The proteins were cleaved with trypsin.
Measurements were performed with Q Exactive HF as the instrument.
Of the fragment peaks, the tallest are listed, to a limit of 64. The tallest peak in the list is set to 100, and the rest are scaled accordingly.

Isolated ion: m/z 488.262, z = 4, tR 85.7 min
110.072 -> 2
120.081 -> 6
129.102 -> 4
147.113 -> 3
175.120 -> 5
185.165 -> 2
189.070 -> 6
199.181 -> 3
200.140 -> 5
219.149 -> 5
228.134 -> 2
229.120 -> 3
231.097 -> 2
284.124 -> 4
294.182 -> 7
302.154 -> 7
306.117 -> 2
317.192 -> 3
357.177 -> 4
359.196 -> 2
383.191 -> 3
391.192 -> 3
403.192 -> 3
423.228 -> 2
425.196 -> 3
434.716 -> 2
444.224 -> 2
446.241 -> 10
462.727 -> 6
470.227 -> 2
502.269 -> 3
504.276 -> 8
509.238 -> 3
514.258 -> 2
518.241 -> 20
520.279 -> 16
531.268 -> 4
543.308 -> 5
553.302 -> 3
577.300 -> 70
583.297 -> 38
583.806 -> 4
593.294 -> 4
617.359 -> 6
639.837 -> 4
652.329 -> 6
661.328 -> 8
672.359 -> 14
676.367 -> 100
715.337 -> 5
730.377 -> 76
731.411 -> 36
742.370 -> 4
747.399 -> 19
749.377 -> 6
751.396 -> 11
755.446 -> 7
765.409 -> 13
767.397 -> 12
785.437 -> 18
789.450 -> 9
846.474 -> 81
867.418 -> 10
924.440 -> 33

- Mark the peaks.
  175.12 y(1) +R | 317.19 y(3) +AA | 446.24 y(4) +E | 583.30 y(5) +H | 730.38 y(6) +F | 867.42 y(7) +H | 924.44 y(8) +G | 462.73 y(8)++ | 639.84 y(11)++ +LLQ | 359.20 b(3) +TKE | 543.31 b(5) +AI | 672.36 b(6) +E | 785.44 b(7) +L | 502.27 b(13)+++ | 357.18 y(6)-NH3++ | 518.24 y(9)-NH3++ | 110.07 immonium H | 120.08 immonium F

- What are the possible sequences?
  TKEAIELLQGHFHEAAR
Reliability: 99%
Runners-up: -
Probably mixed in: MGIVGPEFK, charge 2, m/z 489.26; its peaks: 147.11 y(1) | 189.07 b(2) | 294.18 y(2) | 302.15 b(3) | 423.23 y(3) | 520.28 y(4) | 577.30 y(5) | 676.37 y(6) | 789.45 y(7) | 846.47 y(8)